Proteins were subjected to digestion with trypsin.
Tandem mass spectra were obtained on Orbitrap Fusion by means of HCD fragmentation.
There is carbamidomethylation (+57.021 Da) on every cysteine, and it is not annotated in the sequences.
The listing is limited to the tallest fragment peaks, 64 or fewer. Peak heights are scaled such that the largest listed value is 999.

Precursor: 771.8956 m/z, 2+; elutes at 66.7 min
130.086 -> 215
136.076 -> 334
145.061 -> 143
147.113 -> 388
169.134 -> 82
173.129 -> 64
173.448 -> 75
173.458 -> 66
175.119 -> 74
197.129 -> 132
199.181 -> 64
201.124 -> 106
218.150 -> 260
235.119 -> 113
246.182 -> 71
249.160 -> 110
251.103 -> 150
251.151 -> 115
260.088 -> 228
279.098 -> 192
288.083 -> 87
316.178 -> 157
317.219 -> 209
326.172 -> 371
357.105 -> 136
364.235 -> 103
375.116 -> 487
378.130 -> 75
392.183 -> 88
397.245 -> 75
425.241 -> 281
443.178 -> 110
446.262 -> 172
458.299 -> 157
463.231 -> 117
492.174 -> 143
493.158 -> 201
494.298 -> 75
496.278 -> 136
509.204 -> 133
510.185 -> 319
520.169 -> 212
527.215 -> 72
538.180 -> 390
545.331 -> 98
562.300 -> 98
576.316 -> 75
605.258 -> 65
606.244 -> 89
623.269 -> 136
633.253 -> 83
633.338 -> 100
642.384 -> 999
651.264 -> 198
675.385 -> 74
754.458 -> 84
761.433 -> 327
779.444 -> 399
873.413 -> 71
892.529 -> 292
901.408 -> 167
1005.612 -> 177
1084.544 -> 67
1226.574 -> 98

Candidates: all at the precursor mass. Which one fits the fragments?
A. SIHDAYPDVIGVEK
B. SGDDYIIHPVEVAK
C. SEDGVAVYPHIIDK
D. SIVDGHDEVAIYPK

B; SGDDYIIHPVEVAK.

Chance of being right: 99%
Annotated peaks: 147.113 is y(1), 218.150 is y(2), 317.219 is y(3), 446.262 is y(4), 545.331 is y(5), 642.384 is y(6), 779.444 is y(7), 892.529 is y(8), 1005.612 is y(9), 145.061 is b(2), 260.088 is b(3), 375.116 is b(4), 538.180 is b(5), 651.264 is b(6), 901.408 is b(8), 1226.574 is b(11), 130.086 is y(1)-NH3, 201.124 is y(2)-NH3, 761.433 is y(7)-H2O, 357.105 is b(4)-H2O, 520.169 is b(5)-H2O, 633.253 is b(6)-H2O, 510.185 is a(5), 623.269 is a(6), 873.413 is a(8), 169.134 is internal-PV-CO, 197.129 is internal-PV, 235.119 is internal-HP, 251.103 is internal-DY-CO, 251.151 is internal-IH, 279.098 is internal-DY, 288.083 is internal-GDD, 326.172 is internal-PVE, 364.235 is internal-IIH, 392.183 is internal-DYI, 425.241 is internal-PVEV, 463.231 is internal-HPVE, 496.278 is internal-PVEVA, 136.076 is imm(Y)